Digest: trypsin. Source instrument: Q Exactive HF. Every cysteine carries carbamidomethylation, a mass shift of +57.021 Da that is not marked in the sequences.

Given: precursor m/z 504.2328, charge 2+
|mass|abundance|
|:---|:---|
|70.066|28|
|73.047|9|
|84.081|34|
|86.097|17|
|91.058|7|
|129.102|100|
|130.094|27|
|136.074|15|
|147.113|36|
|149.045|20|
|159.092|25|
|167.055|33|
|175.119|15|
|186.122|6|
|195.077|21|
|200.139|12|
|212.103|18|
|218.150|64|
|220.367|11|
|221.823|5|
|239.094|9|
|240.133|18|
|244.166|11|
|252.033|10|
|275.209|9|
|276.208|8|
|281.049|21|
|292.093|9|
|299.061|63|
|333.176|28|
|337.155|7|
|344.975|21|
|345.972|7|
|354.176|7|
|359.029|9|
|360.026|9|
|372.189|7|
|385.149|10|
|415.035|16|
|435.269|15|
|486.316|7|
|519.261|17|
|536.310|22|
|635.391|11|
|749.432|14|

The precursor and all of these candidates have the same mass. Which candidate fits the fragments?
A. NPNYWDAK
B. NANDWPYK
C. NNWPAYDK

A = NPNYWDAK.

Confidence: secure
Explained peaks: {"147.113": "y1", "218.150": "y2", "333.176": "y3", "519.261": "y4", "212.103": "b2", "129.102": "y1-H2O", "200.139": "y2-H2O", "195.077": "b2-NH3", "70.066": "immonium P", "84.081": "immonium K-NH3", "136.074": "immonium Y", "159.092": "immonium W"}
Looks chimeric with: EKNVTFIR/2 at m/z 503.79, with y1 175.119, b3 372.189, y3 435.269, y5 635.391, y6 749.432